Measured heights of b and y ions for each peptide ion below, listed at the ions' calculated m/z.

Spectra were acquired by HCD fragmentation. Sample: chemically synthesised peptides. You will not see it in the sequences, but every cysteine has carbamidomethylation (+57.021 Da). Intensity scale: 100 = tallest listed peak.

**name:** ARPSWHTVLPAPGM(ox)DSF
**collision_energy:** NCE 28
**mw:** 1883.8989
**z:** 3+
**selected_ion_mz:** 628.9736
166.09, 32% = y1
228.15, 4% = b2
253.12, 22% = y2
368.15, 2% = y3
368.19, 9% = b6²⁺
418.71, 44% = b7²⁺
468.25, 56% = b8²⁺
515.18, 1% = y4
524.79, 99% = b9²⁺
572.20, 1% = y5
573.31, 27% = b10²⁺
598.31, 4% = b5
608.83, 100% = b11²⁺
657.36, 2% = b12²⁺
669.25, 44% = y6
685.87, 32% = b13²⁺
735.37, 8% = b6
759.39, 10% = b14²⁺
816.90, 10% = b15²⁺
836.42, 3% = b7
860.42, 5% = b16²⁺
935.48, 18% = b8
1048.57, 34% = b9
1216.66, 16% = b11
$$$$

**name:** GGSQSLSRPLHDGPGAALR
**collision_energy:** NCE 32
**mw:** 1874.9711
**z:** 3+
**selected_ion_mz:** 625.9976
115.05, 5% = b2
175.12, 18% = y1
202.08, 8% = b3
447.23, 15% = y9²⁺
530.26, 3% = b6
552.30, 8% = y11²⁺
560.80, 8% = b11²⁺
584.35, 21% = y6
618.31, 6% = b12²⁺
630.35, 5% = y12²⁺
641.37, 73% = y7
673.87, 44% = y13²⁺
730.41, 35% = y14²⁺
756.40, 36% = y8
773.39, 4% = b8
773.93, 100% = y15²⁺
794.89, 3% = b17²⁺
837.96, 14% = y16²⁺
893.46, 6% = y9
983.53, 14% = b10
1103.60, 9% = y11
$$$$

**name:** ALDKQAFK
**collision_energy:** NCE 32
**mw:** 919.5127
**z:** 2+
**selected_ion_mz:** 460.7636
147.11, 75% = y1
185.13, 34% = b2
247.14, 15% = y4²⁺
294.18, 19% = y2
300.16, 6% = b3
311.19, 5% = y5²⁺
365.22, 18% = y3
368.70, 18% = y6²⁺
425.25, 37% = y7²⁺
428.25, 11% = b4
493.28, 15% = y4
556.31, 6% = b5
621.37, 25% = y5
627.35, 18% = b6
736.40, 100% = y6
774.41, 8% = b7
849.48, 11% = y7
$$$$

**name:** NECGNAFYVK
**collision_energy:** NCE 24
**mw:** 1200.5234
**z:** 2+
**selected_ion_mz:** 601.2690
147.11, 33% = y1
244.09, 56% = b2
246.18, 13% = y2
404.12, 21% = b3
409.24, 15% = y3
479.73, 26% = y8²⁺
544.25, 8% = y9²⁺
556.31, 14% = y4
741.39, 9% = y6
798.41, 55% = y7
958.45, 100% = y8
$$$$

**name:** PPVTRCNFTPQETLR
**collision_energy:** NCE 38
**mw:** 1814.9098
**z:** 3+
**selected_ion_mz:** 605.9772
175.12, 25% = y1
195.11, 2% = b2
288.20, 4% = y2
294.18, 2% = b3
372.21, 11% = y6²⁺
389.25, 12% = y3
413.21, 4% = b7²⁺
486.74, 3% = b8²⁺
518.29, 9% = y4
537.26, 2% = b9²⁺
646.35, 11% = y5
711.35, 3% = y11²⁺
714.34, 1% = b12²⁺
743.40, 64% = y6
761.88, 10% = y12²⁺
811.41, 15% = y13²⁺
825.40, 2% = b7
844.45, 9% = y7
859.94, 100% = y14²⁺
972.47, 1% = b8
991.52, 3% = y8
1073.52, 1% = b9
1105.56, 3% = y9
1265.59, 4% = y10
$$$$

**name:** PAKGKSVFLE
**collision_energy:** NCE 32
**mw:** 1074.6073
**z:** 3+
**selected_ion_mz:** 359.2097
148.06, 100% = y1
169.10, 12% = b2
241.66, 1% = b5²⁺
261.14, 7% = y2
297.19, 6% = b3
334.71, 8% = b7²⁺
354.21, 3% = b4
408.24, 16% = b8²⁺
482.31, 6% = b5
569.34, 19% = b6
668.41, 10% = b7
815.48, 4% = b8
$$$$

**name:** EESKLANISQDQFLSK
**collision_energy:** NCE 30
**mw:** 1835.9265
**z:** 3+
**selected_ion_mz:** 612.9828
147.11, 26% = y1
234.14, 38% = y2
259.09, 5% = b2
347.23, 18% = y3
476.74, 12% = y8²⁺
494.30, 18% = y4
587.30, 5% = b5
608.30, 7% = b11²⁺
622.36, 22% = y5
658.34, 10% = b6
737.38, 100% = y6
772.38, 31% = b7
789.93, 19% = y14²⁺
865.44, 57% = y7
952.47, 77% = y8
$$$$

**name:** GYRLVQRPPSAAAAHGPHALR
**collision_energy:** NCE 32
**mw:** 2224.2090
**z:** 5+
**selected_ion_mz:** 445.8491
175.12, 46% = y1
248.65, 7% = y4²⁺
263.15, 8% = y7³⁺
288.20, 19% = y2
291.84, 9% = b7³⁺
310.51, 16% = y9³⁺
324.19, 11% = b8³⁺
325.69, 24% = y6²⁺
334.19, 19% = y10³⁺
359.24, 24% = y3
377.19, 18% = b3
394.22, 100% = y7²⁺
429.74, 47% = y8²⁺
437.26, 54% = b7²⁺
465.26, 63% = y9²⁺
485.78, 28% = b8²⁺
490.28, 14% = b4
500.78, 45% = y10²⁺
536.29, 11% = y11²⁺
546.30, 26% = y16³⁺
577.31, 11% = b17³⁺
577.83, 66% = b10²⁺
579.32, 13% = y17³⁺
593.35, 44% = y5
613.34, 95% = b11²⁺
648.86, 44% = b12²⁺
650.37, 83% = y6
684.37, 28% = b20³⁺
684.38, 28% = b13²⁺
717.40, 10% = b6
719.90, 14% = b14²⁺
787.43, 12% = y7
$$$$

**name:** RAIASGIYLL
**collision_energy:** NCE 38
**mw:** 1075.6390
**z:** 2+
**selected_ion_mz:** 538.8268
132.10, 11% = y1
228.15, 1% = b2
245.19, 18% = y2
278.66, 1% = b6²⁺
335.21, 1% = b7²⁺
341.23, 1% = b3
412.27, 1% = b4
499.30, 2% = b5
556.32, 45% = b6
669.40, 100% = b7
832.47, 74% = b8
945.55, 5% = b9
$$$$

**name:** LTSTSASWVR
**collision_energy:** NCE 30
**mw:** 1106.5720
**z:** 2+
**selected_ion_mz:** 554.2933
175.12, 8% = y1
215.14, 32% = b2
274.19, 3% = y2
302.17, 1% = b3
353.19, 1% = y6²⁺
403.22, 1% = b4
460.27, 6% = y3
497.75, 3% = y9²⁺
547.30, 17% = y4
618.34, 21% = y5
705.37, 62% = y6
806.42, 30% = y7
893.45, 100% = y8
994.50, 27% = y9
$$$$

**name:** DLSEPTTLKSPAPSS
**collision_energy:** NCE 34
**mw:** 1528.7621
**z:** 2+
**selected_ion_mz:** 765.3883
106.05, 1% = y1
193.08, 8% = y2
229.12, 46% = b2
290.13, 100% = y3
316.15, 19% = b3
361.17, 4% = y4
445.19, 4% = b4
458.22, 16% = y5
543.30, 12% = y11²⁺
545.26, 15% = y6
643.29, 1% = b6
673.35, 19% = y7
744.34, 2% = b7
786.44, 8% = y8
857.43, 3% = b8
887.48, 10% = y9
985.52, 1% = b9
988.53, 7% = y10
1072.55, 5% = b10
1085.58, 31% = y11
1169.60, 1% = b11
1214.63, 1% = y12
1240.64, 7% = b12
1301.66, 2% = y13
$$$$

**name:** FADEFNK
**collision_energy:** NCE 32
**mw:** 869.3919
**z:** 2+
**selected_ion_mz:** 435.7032
147.11, 23% = y1
219.11, 41% = b2
261.16, 81% = y2
334.14, 11% = b3
408.22, 51% = y3
463.18, 11% = b4
537.27, 38% = y4
652.29, 100% = y5
723.33, 100% = y6
$$$$